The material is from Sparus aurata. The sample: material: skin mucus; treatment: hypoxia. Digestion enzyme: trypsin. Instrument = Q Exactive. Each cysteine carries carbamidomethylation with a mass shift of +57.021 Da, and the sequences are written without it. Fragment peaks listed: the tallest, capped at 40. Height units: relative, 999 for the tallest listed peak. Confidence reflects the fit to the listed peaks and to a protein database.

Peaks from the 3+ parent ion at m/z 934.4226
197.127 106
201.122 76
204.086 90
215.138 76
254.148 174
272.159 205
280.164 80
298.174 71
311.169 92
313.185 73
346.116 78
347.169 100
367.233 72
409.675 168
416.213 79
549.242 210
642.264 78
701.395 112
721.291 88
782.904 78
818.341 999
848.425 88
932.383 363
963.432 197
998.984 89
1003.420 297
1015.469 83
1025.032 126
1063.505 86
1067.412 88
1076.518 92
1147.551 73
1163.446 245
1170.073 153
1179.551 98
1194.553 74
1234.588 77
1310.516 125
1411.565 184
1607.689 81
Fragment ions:
549.242	y4
721.291	y6
818.341	y7
409.675	y7^2+
932.383	y8
1003.420	y9
1163.446	y10
1310.516	y11
1411.565	y12
1607.689	y14
272.159	b3
1194.553	b12
254.148	b3-H2O
367.233	b4-H2O
197.127	int PV
201.122	int VT
215.138	int IT
280.164	int PVT-H2O
298.174	int PVT
346.116	int CAN
ID: GITIGYGTTENSPVTFCANPGDNMER, fairly high, 90%
Mods: only the fixed ones
Chemical formula: C117H181N33O43S2
Theoretical neutral mass: 2800.2432 Da
Intensity explained: 66%
Bond coverage: 10 of 25
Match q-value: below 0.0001
Order not shown by the fragments: G1-T3, I4-S12, P13-V14, G21-D22, N23-R26